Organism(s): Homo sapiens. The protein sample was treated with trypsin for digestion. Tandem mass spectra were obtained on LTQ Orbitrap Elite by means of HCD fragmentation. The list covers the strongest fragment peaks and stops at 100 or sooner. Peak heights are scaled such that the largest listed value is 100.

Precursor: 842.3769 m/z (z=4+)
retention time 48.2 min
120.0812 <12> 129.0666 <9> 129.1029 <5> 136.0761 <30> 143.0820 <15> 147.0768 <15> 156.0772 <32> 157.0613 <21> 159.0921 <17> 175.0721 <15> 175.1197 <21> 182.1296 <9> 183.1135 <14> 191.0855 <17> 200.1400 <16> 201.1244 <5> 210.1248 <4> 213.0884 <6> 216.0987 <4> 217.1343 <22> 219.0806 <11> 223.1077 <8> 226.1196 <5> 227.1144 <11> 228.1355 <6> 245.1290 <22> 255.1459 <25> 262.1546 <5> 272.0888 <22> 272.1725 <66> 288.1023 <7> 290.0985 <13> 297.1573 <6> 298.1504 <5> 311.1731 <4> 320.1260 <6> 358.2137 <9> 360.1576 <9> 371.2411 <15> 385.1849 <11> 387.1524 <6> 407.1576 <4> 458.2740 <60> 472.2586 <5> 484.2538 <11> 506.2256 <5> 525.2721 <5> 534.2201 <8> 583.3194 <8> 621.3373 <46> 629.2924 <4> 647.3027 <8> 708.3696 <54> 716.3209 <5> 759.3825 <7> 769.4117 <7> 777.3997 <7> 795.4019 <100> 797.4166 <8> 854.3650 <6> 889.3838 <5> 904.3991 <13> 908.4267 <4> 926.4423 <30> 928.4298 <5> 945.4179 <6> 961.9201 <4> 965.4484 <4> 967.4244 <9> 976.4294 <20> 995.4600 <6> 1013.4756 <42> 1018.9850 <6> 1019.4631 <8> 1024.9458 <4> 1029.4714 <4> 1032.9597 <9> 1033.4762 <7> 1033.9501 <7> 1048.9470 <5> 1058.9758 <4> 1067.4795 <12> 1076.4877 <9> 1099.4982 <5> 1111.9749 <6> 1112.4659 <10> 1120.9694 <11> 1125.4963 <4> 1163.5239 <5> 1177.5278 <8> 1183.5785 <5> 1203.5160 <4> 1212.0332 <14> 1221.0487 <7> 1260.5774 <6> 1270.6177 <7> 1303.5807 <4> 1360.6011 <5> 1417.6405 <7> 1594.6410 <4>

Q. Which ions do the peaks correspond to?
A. 175.1197: y1, 272.1725: y2, 371.2411: y3, 458.2740: y4, 621.3373: y5, 311.1731: y5^2, 708.3696: y6, 795.4019: y7, 926.4423: y8, 1013.4756: y9, 1183.5785: y11, 1270.6177: y12, 1099.4982: y20^2, 1303.5807: y24^2, 1360.6011: y25^2, 175.0721: b2, 290.0985: b3, 387.1524: b4, 534.2201: b5, 647.3027: b6, 1048.9470: b19^2, 1120.9694: b21^2, 255.1459: y2-NH3, 908.4267: y8-H2O, 995.4600: y9-H2O, 157.0613: b2-H2O, 272.0888: b3-H2O, 629.2924: b6-H2O, 1111.9749: b21-H2O^2, 1112.4659: b21-NH3^2, 1212.0332: b23-H2O^2, 147.0768: a2, 506.2256: a5, 183.1135: int(LS-H2O), 191.0855: int(SM-CO), 200.1400: int(LN-CO), 201.1244: int(LS), 213.0884: int(DP), 217.1343: int(PF-CO), 219.0806: int(SM), 228.1355: int(LN), 245.1290: int(PF), 358.2137: int(PFL), 360.1576: int(DPF), 472.2586: int(PFLN), 120.0812: imm. F, 136.0761: imm. Y

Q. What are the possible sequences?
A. SSDPFLNSGTYHSRDESTDSGLSMSSYSVPR
Estimated probability: 99%
Close rivals: nothing close

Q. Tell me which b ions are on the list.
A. b2, b3, b4, b5, b6, b19 and b21.

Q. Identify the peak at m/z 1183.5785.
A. The signal at m/z 1183.5785 is annotated y11: the last 11 residues (GLSMSSYSVPR), charge 1+.